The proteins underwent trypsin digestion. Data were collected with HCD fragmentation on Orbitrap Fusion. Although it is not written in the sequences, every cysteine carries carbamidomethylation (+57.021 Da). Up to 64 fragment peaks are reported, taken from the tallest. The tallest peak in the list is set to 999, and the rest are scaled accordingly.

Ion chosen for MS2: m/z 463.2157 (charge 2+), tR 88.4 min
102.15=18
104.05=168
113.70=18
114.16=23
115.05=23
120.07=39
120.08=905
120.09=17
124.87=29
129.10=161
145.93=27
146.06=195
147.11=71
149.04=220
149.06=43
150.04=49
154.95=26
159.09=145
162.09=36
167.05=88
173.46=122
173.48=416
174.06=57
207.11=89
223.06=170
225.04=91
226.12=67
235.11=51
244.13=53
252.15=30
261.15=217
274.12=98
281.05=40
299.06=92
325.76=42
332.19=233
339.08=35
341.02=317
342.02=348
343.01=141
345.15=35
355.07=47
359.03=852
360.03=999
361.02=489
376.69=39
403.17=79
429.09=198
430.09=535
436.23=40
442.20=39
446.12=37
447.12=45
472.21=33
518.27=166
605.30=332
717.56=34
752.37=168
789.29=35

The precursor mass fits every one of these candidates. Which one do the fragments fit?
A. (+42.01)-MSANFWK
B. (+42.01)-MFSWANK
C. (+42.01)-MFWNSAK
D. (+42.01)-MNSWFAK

B, namely (+42.01)-MFSWANK.

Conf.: 0.99
Identified fragments:
y1: 147.11
y2: 261.15
y3: 332.19
y4: 518.27
y5: 605.30
y6: 752.37
y6^2: 376.69
b1: 174.06
y1-H2O: 129.10
y2-NH3: 244.13
a1: 146.06
int SWA: 345.15
immonium M: 104.05
immonium F: 120.08
immonium W: 159.09